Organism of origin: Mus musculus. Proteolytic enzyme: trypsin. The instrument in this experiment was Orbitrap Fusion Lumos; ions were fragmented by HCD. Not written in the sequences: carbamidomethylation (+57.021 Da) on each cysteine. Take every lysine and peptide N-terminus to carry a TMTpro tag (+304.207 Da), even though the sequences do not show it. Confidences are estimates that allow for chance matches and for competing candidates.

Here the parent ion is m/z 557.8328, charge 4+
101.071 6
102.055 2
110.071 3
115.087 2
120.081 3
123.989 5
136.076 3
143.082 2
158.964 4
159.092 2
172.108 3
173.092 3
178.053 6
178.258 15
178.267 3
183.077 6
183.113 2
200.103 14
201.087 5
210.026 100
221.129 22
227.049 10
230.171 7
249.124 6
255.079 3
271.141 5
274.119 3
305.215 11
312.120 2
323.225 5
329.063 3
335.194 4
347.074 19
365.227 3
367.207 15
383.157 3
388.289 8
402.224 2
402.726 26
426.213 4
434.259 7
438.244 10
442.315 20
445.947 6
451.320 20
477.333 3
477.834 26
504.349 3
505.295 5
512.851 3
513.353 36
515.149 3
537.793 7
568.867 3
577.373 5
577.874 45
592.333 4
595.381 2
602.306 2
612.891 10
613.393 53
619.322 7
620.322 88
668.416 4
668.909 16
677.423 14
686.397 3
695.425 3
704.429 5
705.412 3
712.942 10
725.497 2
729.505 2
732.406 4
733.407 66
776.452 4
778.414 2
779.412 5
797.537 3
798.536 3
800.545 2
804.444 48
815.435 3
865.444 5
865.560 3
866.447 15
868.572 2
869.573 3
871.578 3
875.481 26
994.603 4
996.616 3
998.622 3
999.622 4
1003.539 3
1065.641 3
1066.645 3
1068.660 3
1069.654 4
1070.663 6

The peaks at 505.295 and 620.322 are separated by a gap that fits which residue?
The observed gap, 115.027, agrees with the residue mass of aspartate (D), 115.027.

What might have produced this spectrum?
EADLAAQAEAAKK - 99%

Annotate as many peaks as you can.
{"b3": 620.32, "b4": 733.41, "y6++": 613.39, "b5": 804.44, "y5++": 577.87, "y4++": 513.35, "b6": 875.48, "y3++": 477.83, "y1": 451.32, "y2++": 442.32, "y7-NH3++": 668.91, "int AQ": 200.10, "y7++": 677.42, "cleaved tag": 305.22, "y8++": 712.94, "b1": 434.26, "Q immonium": 101.07, "int AE-H2O": 183.08, "int AAQ": 271.14, "int AE": 201.09, "y8-NH3++": 704.43, "b2": 505.30, "y7-H2O++": 668.42, "a3": 592.33, "a5": 776.45, "y5-H2O++": 568.87, "b7": 1003.54, "int AQ-CO": 172.11, "a4": 705.41, "int AE-CO": 173.09, "int AK": 504.35, "E immonium": 102.06, "b3-H2O": 602.31, "int AA": 143.08, "int AA-CO": 115.09}

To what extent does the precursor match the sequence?
The m/z should be 557.8321 in theory, so the error is +1.2 ppm.

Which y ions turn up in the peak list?
y1, y2, y3, y4, y5, y6, y7 and y8.

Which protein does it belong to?
Large ribosomal subunit protein uL11m (Mrpl11, Q9CQF0), residues 180 to 192.